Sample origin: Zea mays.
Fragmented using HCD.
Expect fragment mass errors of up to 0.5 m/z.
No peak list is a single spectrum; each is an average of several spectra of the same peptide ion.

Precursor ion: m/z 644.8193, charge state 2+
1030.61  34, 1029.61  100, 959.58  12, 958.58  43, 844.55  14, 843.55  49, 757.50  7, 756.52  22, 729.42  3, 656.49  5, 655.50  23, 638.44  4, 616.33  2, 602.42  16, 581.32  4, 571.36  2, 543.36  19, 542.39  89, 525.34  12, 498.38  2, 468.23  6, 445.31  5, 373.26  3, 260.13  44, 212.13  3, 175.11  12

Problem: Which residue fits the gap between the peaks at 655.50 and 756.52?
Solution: The gap equals 101.02 and corresponds to threonine (T), which has a residue mass of 101.05.

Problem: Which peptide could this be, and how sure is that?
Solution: MQADSTLPAAQR [confident]

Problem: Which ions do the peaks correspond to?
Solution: y1 175.11 | b2 260.13 | y4 445.31 | y5-NH3 525.34 | y5 542.39 | y5 13C 543.36 | b6-H2O 616.33 | y6-NH3 638.44 | y6 655.50 | y6 13C 656.49 | b7-H2O 729.42 | y7 756.52 | y7 13C 757.50 | y8 843.55 | y9 958.58 | y9 13C 959.58 | y10 1029.61 | y10 13C 1030.61

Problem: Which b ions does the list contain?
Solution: b2.

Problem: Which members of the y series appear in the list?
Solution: y1, y4, y5, y6, y7, y8, y9 and y10.

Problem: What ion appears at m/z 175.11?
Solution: The peak at m/z 175.11 comes from y1, that is, the last residue (R), charge 1+.

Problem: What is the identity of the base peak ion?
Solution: The peak at m/z 1029.61 belongs to y10, i.e. the last 10 residues (ADSTLPAAQR), charge 1+.